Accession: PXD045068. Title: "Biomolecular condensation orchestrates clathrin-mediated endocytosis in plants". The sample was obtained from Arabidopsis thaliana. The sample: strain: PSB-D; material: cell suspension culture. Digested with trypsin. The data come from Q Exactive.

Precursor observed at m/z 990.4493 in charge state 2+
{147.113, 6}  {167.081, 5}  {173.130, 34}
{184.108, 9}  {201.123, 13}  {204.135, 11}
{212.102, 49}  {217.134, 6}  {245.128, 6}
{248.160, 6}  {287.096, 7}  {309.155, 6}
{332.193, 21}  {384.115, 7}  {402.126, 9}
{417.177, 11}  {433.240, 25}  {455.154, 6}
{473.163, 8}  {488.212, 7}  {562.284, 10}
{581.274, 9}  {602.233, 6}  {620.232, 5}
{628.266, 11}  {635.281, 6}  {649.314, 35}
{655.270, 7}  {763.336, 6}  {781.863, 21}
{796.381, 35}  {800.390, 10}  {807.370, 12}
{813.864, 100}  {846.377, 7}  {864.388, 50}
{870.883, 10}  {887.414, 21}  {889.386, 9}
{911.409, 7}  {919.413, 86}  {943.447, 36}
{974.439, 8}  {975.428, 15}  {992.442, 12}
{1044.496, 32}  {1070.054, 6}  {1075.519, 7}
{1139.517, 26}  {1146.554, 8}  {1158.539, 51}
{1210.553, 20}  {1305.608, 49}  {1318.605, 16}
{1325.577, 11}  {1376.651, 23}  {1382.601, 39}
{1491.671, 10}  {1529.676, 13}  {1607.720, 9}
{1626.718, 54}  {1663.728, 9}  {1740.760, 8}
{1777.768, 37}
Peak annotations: 147.11 [y1+] | 184.11 [PN-CO internal] | 212.10 [PN internal] | 217.13 [PF-CO internal] | 245.13 [PF internal] | 248.16 [y2+] | 309.16 [PNP internal] | 417.18 [PFGD internal] | 488.21 [PFGDA internal] | 581.27 [y4+] | 628.27 [PNPFGD internal] | 635.28 [PFGDAF internal] | 781.86 [y14-CH4SO++] | 800.39 [y7-CH4SO+] | 807.37 [y6+] | 813.86 [y14++] | 846.38 [y7-H2O+] | 864.39 [y7+] | 870.88 [y15++] | 887.41 [y16-CH4SO++] | 919.41 [y16++] | 974.44 [y8-H2O+] | 975.43 [y8-NH3+] | 992.44 [y8+] | 1075.52 [y9-CH4SO+] | 1139.52 [y9+] | 1146.55 [y10-CH4SO+] | 1210.55 [y10+] | 1318.61 [y12-CH4SO+] | 1325.58 [y11+] | 1382.60 [y12+] | 1529.68 [y13+] | 1626.72 [y14+] | 1740.76 [y15+]
Rank 1: AAPNPFGDAFQGPEM(ox)WTK (prob. 98%)
Modified residues: oxidation on M15
Chemical formula: C90H126N22O27S
Precursor error: -2.2 ppm
Bonds covered: 14 of 17
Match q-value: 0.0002
Measured neutral mass: 1978.884 Da
Residues whose order the peaks leave open: P13-E14, M15-W16
Probable co-eluting peptide: TVGGGDDAFNTFFSETGAGK (2+, m/z 989.44): 201.12 [b2+] | 204.14 [y2+] | 332.19 [y4+] | 433.24 [y5+] | 562.28 [y6+] | 649.31 [y7+] | 796.38 [y8+] | 943.45 [y9+] | 1044.50 [y10+] | 1158.54 [y11+] | 1305.61 [y12+] | 1376.65 [y13+] | 1491.67 [y14+] | 1663.73 [y16+] | 1777.77 [y18+]